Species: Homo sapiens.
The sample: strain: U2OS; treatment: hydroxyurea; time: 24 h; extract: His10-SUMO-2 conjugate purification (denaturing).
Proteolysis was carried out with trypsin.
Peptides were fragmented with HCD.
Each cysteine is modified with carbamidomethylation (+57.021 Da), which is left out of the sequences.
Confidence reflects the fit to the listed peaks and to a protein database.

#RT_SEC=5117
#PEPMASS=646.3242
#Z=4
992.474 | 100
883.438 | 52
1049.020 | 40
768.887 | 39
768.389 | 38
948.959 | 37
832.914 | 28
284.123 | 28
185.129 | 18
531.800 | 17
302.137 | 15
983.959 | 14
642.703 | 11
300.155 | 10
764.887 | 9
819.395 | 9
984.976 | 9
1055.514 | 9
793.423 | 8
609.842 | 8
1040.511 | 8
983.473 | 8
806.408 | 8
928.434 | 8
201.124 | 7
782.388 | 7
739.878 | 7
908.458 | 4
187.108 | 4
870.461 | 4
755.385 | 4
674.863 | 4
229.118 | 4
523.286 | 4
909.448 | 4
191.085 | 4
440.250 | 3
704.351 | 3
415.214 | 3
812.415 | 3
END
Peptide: ALDSVISMTEGMEAFLRGRQNEK (confidence 0.90)
Modifications: none
Chemical formula: C108H180N32O37S2
Theoretical neutral mass: 2581.2629 Da
Backbone bonds with an ion: 10 of 22
Protein: Protein virilizer homolog (VIRMA, Q69YN4)
Protein positions: 506-528
Organism: Homo sapiens
Measured neutral mass: 2581.268 Da
Interpreted peaks: 185.129 [b2] | 187.108 [internal SV] | 201.124 [internal IS] | 229.118 [internal LD] | 284.123 [internal DSV-H2O] | 300.155 [b3] | 302.137 [internal DSV] | 609.842 [y10 2+] | 739.878 [y12 2+] | 768.389 [y13 2+] | 768.887 [y13 2+ isotope] | 832.914 [y14 2+] | 870.461 [y7-NH3] | 883.438 [y15 2+] | 948.959 [y16 2+] | 983.473 [y17-H2O 2+] | 983.959 [y17-NH3 2+] | 992.474 [y17 2+] | 1040.511 [y18-NH3 2+] | 1049.020 [y18 2+]